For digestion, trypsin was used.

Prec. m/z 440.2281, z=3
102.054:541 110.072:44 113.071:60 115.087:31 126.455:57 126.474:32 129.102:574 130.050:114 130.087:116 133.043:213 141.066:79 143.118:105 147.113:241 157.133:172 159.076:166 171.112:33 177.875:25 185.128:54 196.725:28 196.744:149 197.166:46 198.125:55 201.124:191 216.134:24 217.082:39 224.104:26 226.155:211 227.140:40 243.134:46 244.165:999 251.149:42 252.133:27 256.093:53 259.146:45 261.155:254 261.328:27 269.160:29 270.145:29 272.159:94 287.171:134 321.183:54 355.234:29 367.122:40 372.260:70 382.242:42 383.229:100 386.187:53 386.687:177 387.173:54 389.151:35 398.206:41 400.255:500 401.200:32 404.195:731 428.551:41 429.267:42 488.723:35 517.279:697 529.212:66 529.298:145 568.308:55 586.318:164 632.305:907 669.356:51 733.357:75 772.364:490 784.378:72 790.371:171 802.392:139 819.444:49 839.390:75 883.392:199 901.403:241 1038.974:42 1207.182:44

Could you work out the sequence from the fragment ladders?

The neutral mass of the precursor (m/z 440.2281, 3+) is 1317.662 Da.

y ladder (C-terminus first), start = water + proton (19.018):
y1 147.113: +128.095 = K
y2 244.165: +97.052 = P
y3 404.195: +160.030 = C(+57.02)
y4 517.279: +113.084 = L/I
y5 632.305: +115.026 = D
y6 733.357: +101.052 = T
y7 790.371: +57.014 = G
Subtracting the last y ion from MH+: 528.30 = unidentified residues

Take a proton (1.007) as the start and read the b series from the N-terminus:
b2 216.134: +215.127 = possibly K + S
b3 287.171: +71.037 = A
b4 400.255: +113.084 = L/I
b5 529.298: +129.043 = E
b6 586.318: +57.020 = G
b8 802.392: +216.074 = possibly D + T, or E + S

Together the steps give {215.127}ALEGTDLC(+57.02)PK, with each open stretch written as its mass. Any L could be I.

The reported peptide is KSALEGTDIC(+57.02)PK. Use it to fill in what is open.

The gap of 215.127 is KS, calculated 215.127.
Whole peptide: calculated 1317.660 Da, measured 1317.662.

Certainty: 99%
Annotation: 102.054 [imm(E)] | 129.102 [y1-H2O] | 130.087 [y1-NH3] | 133.043 [imm(C(cam))] | 141.066 [int(SA-H2O)] | 147.113 [y1] | 157.133 [int(AL-CO)] | 159.076 [int(SA)] | 185.128 [int(AL)] | 198.125 [b2-H2O] | 216.134 [b2] | 217.082 [int(TD)] | 226.155 [y2-H2O] | 227.140 [y2-NH3] | 243.134 [int(LE)] | 244.165 [y2] | 259.146 [y4++] | 269.160 [b3-H2O] | 270.145 [b3-NH3] | 272.159 [int(SAL)] | 287.171 [b3] | 372.260 [a4] | 382.242 [b4-H2O] | 383.229 [b4-NH3] | 386.187 [y3-H2O] | 386.687 [y7-H2O++] | 387.173 [y3-NH3] | 389.151 [int(DIC(+57.02))] | 400.255 [b4] | 401.200 [int(SALE)] | 404.195 [y3] | 517.279 [y4] | 529.298 [b5] | 568.308 [b6-H2O] | 586.318 [b6] | 632.305 [y5] | 669.356 [b7-H2O] | 733.357 [y6] | 772.364 [y7-H2O] | 784.378 [b8-H2O] | 790.371 [y7] | 802.392 [b8] | 901.403 [y8-H2O]